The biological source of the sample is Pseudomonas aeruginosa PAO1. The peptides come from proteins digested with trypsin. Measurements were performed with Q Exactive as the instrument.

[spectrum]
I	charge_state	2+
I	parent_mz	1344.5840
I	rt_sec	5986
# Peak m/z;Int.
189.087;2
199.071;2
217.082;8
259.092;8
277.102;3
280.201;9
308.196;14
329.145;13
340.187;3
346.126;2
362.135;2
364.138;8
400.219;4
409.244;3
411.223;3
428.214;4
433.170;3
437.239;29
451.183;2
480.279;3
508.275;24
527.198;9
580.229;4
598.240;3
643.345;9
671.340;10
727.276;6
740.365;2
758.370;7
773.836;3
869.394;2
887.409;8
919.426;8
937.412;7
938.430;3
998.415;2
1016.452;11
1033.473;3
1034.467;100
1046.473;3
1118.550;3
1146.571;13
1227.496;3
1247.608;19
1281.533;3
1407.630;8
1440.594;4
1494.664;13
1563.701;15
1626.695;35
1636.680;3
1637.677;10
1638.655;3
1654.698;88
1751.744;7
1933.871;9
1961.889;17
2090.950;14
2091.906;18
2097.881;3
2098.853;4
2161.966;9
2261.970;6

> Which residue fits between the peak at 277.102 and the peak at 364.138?
With a residue mass of 87.032, serine (S) matches the gap of 87.036.

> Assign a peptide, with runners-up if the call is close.
VDNVYGDRNLTC(+57.02)SC(+57.02)PPIEAYSEE
Confidence: 99%
Also possible: none

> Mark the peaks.
internal-SE-CO	189.09
internal-SE-H2O	199.07
internal-SE	217.08
y2-H2O	259.09
y2	277.10
internal-PPI	308.20
b3	329.15
internal-PIE	340.19
y3-H2O	346.13
y3	364.14
a4	400.22
internal-PIEA	411.22
b4	428.21
internal-PPIE	437.24
internal-EAYS	451.18
internal-PPIEA	508.28
y4	527.20
y5-H2O	580.23
y5	598.24
internal-PPIEAY	671.34
y6	727.28
b8	919.43
y8	937.41
b9-NH3	1016.45
b9	1033.47
y9	1034.47
b10	1146.57
b11	1247.61
y11	1281.53
b12	1407.63
b13	1494.66
a14	1626.70
b14-H2O	1636.68
b14-NH3	1637.68
b14	1654.70
b15	1751.74
b17	1961.89
b18	2090.95
y18	2097.88
b19	2161.97

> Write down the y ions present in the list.
y2, y3, y4, y5, y6, y8, y9, y11 and y18.

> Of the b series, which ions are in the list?
b3, b4, b8, b9, b10, b11, b12, b13, b14, b15, b17, b18 and b19.

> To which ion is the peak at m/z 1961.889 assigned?
For m/z 1961.889, the assignment is b17: the first 17 residues (VDNVYGDRNLTCSCPPI), charge 1+.

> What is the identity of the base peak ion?
Peak m/z 1034.467 -> y9: the last 9 residues (PPIEAYSEE), charge 1+.